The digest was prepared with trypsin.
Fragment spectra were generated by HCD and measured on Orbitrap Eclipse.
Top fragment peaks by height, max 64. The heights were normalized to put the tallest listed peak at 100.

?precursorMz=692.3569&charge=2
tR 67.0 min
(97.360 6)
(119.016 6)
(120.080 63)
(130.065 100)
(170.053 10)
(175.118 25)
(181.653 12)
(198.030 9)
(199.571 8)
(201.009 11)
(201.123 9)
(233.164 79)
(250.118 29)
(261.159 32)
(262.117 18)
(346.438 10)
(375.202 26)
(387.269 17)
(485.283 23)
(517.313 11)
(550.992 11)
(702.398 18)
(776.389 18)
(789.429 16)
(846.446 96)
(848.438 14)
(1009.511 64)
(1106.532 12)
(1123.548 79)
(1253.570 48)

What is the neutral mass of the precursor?
In daltons, 1382.699, from (m/z − 1.00728) × 2.

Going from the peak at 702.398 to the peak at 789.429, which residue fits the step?
Taking the difference yields 87.031, in agreement with serine (S), residue mass 87.032.

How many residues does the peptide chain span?
11 residues in total.

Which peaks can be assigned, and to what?
y(1) +R at 175.118, y(3) +VL at 387.269, y(5) +WE at 702.398, y(6) +S at 789.429, y(7) +G at 846.446, y(8) +Y at 1009.511, y(9) +N at 1123.548, b(2) +LF at 261.159, b(3) +N at 375.202, y(9)-NH3 at 1106.532, a(2) at 233.164, int(FN) at 262.117, immonium F at 120.080

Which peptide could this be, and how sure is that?
LFNYGSWEVLR
Certainty: 99%
Lower-ranked matches: none close